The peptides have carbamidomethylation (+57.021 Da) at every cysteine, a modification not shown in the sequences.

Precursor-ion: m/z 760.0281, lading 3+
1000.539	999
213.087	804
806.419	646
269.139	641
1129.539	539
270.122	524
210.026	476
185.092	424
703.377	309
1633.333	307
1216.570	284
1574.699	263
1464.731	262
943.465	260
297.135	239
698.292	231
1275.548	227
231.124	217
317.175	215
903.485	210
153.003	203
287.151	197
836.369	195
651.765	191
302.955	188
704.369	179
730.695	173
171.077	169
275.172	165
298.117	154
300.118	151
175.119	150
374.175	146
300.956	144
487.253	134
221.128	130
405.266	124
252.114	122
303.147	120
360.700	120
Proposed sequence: QWTSPDVTFSWHYRPDGAK - 90%
Error: +0.9 ppm; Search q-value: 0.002; Peptide ends: one end was not made by the enzyme; Order not shown by the fragments: Q1-F9, Y13-R14, P15-D16, G17-K19
Fragment assignments:
275.172: y3
487.253: y5
806.419: y7
943.465: y8
1129.539: y9
1216.570: y10
297.135: b2-H2O
298.117: b2-NH3
287.151: a2
300.118: SPD internal

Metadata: Tissue lysis, acetone precipitation, reduction and alkylation, trypsin digestion, ZipTip C18 cleanup; nano-LC on a 50 cm PepMap C18 column with a Q Exactive, data-dependent top-10 HCD, label-free quantification. Conditions of this sample: organism: Carassius carassius. Peptides were produced with trypsin as the protease. Note that the instrument was Q Exactive.